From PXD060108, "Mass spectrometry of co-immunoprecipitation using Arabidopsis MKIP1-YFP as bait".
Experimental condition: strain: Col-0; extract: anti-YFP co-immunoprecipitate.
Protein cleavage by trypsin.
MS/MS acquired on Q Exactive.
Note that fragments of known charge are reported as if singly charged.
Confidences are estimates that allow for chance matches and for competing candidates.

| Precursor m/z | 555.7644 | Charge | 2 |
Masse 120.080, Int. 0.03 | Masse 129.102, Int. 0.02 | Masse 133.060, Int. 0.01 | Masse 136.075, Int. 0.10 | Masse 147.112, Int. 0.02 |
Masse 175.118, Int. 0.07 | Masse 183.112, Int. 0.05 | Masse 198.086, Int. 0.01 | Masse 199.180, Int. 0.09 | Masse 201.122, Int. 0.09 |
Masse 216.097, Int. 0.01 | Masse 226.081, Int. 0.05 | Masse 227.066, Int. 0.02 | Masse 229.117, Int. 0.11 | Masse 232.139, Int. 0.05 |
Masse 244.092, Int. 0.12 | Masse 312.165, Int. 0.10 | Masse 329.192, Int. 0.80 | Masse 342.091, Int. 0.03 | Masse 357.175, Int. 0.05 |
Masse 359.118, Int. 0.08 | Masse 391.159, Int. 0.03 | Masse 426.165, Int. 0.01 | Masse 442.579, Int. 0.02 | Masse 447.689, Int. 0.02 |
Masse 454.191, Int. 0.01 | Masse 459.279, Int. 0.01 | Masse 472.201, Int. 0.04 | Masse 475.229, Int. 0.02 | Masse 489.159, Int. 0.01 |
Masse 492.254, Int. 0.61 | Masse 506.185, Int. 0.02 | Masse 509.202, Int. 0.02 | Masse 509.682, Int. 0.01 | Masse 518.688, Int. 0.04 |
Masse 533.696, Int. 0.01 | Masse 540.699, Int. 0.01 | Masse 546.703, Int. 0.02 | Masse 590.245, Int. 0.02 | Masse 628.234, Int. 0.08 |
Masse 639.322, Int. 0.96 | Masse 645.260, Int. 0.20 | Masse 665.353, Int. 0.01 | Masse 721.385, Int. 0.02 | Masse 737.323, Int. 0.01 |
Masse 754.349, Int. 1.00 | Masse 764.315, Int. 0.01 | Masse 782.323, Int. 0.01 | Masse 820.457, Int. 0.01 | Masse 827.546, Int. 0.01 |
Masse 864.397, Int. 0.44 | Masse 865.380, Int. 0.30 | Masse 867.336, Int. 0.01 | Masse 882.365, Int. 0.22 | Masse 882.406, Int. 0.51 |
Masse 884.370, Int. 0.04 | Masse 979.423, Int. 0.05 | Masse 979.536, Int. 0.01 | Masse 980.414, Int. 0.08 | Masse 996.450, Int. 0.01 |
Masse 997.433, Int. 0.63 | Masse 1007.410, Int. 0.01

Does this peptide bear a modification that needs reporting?
No, nothing to report.

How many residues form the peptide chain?
The peptide has 9 residues.

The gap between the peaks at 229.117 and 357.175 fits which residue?
Between the peaks lies a gap of 128.058, matching glutamine (Q), for which the residue mass is 128.059.

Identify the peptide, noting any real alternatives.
{"LDQDFYPGR": "99%"}

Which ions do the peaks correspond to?
F immonium 120.080
Y immonium 136.075
y1+ 175.118
a2+ 201.122
internal DQ-CO 216.097
b2+ 229.117
y2+ 232.139
internal DQ 244.092
y3-NH3+ 312.165
y3+ 329.192
b3+ 357.175
internal DQD 359.118
internal QDF 391.159
internal DFY 426.165
b4-H2O+ 454.191
b4+ 472.201
y4-NH3+ 475.229
y4+ 492.254
internal DQDF 506.185
y5+ 639.322
y6-NH3+ 737.323
y6+ 754.349
b6-H2O+ 764.315
y7-H2O+ 864.397
y7-NH3+ 865.380
y7+ 882.406
y8-H2O+ 979.423
y8-NH3+ 980.414
y8+ 997.433

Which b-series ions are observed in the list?
b2, b3 and b4.

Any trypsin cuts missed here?
No site was missed.

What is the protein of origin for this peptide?
Protein PLASTID TRANSCRIPTIONALLY ACTIVE 10 (PTAC10, F4JF21), residues 244 to 252 (shared; other genes: 1).